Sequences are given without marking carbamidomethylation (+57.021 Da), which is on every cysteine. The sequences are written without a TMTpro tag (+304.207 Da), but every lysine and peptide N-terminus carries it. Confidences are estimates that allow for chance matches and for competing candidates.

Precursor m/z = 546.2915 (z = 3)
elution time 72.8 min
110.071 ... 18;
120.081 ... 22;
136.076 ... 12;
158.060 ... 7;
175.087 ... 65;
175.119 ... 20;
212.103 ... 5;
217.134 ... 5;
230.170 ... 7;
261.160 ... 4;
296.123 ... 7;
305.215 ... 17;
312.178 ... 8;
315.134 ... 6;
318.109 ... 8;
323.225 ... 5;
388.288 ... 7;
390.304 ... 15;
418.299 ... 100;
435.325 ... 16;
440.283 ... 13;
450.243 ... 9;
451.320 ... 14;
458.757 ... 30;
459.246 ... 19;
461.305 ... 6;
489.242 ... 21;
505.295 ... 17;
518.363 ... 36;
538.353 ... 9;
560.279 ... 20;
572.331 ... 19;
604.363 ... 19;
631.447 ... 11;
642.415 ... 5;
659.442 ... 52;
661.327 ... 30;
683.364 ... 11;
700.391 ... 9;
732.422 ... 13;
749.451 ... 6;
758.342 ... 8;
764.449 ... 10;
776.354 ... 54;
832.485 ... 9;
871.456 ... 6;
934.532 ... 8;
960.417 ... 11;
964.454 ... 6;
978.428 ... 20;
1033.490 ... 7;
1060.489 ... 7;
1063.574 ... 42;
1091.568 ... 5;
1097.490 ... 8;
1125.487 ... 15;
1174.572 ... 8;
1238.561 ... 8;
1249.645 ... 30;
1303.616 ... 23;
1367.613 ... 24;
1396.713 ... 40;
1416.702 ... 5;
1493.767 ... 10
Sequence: LQIW[Oxidation]DTAGQER (favoured) or LQLW[Oxidation]DTAGQER (outside chance)
Annotated peaks for the first candidate: b1+ (418.299), y7+ (776.354), b3+ (659.442), a2+ (518.363), y6+ (661.327), y4+ (489.242), y1+ (175.119), y5+ (560.279), y8+ (978.428), cleaved tag (305.215), a1+ (390.304), y8-H2O+ (960.417), a3+ (631.447), y7-H2O+ (758.342), b3-NH3+ (642.415)

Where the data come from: The sample originates from Rattus norvegicus. Recorded for this sample: material: hippocampus; time: young adult (8 weeks old at start); tmt mix: ethanol gavage and water gavage rats; fraction: 5. Peptides were produced with trypsin as the protease. The instrument was Q Exactive HF.